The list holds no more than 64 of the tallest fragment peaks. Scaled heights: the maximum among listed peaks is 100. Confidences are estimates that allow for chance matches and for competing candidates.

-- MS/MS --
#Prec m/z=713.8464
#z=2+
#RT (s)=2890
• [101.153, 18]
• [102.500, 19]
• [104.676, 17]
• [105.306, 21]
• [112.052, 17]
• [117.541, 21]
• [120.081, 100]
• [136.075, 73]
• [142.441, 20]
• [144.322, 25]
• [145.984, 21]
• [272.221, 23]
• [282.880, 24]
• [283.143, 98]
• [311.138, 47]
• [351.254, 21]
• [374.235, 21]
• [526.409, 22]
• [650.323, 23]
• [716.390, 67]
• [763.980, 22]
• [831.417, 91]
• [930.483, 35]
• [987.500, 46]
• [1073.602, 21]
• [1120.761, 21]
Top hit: FYEGVN[Deamidated]GPSTQVK
Match probability: 0.99
Mods: deamidation on N6 | Molecular formula: C64H95N15O22 | Monoisotopic mass: 1425.6776 Da | Precursor mass error: +0.4 ppm | Intensity explained: 62% | Backbone bonds with an ion: 6 of 12 | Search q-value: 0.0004 | Protein match: Eukaryotic translation elongation factor 1 delta a (guanine nucleotide exchange protein) (eef1da, A0A671VK19) | Organism: Sparus aurata | Neutral mass: 1425.678 Da | Order taken from the database: F1-Y2, G7-T10, Q11-K13
What each peak is: [(120.081, "Imm-F"), (283.143, "a2"), (831.417, "y8"), (136.075, "Imm-Y"), (716.390, "y7"), (311.138, "b2"), (987.500, "y10"), (930.483, "y9"), (374.235, "y3")]

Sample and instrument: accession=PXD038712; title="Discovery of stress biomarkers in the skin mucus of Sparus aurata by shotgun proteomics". Sample origin: Sparus aurata. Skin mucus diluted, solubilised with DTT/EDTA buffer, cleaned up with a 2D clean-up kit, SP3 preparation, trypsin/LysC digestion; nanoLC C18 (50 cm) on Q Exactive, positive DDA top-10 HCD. Recorded for this sample: material: skin mucus; treatment: hypoxia. Proteins were subjected to digestion with trypsin. Acquisition was done on Q Exactive.